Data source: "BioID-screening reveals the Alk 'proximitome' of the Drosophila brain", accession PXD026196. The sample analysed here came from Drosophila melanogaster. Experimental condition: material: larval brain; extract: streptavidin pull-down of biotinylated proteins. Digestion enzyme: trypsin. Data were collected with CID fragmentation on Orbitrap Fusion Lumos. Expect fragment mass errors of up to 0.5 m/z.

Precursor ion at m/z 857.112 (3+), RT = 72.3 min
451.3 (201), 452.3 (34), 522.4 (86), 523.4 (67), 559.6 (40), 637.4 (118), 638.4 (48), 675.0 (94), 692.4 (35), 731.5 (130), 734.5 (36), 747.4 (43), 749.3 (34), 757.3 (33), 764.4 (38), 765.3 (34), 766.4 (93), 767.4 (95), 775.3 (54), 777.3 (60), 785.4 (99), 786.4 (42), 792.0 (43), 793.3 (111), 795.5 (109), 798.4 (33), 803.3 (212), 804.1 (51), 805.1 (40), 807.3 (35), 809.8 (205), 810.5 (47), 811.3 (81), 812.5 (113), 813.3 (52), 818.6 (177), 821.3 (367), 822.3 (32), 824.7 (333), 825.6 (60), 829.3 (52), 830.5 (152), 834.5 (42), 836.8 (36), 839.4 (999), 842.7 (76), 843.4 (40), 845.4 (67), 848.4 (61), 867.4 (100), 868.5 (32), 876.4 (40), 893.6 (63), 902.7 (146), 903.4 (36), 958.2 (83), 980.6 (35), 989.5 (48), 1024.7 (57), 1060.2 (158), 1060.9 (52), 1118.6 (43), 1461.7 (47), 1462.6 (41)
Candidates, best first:
1. (tmtpro)-AQNEELEDDLQLTEDAK(tmtpro) | highly likely, 90%
Mods: a TMTpro tag on the N-terminus and a TMTpro tag on K17 | Matched intensity: 29% | Cleavages seen: 12 of 16 | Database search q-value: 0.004 | Protein match: Myosin heavy chain, non-muscle (zip, Q99323) | Residues: 1630-1646 | Protein's organism: Drosophila melanogaster
Interpreted peaks:
- 451.3: y1+
- 452.3: y1+ M+1
- 522.4: y2+
- 637.4: y3+
- 638.4: y3+ M+1
- 675.0: b9++
- 731.5: b10++
- 747.4: b4+
- 766.4: y4+
- 795.5: b11++
- 848.4: a5+
- 867.4: y5+
- 868.5: y5+ M+1
- 876.4: b5+
- 902.7: b13++
- 958.2: b14-H2O++
- 980.6: y6+
- 989.5: b6+
- 1060.2: b16++
- 1118.6: b7+
- 1461.7: b10+
- 1462.6: b10+ M+1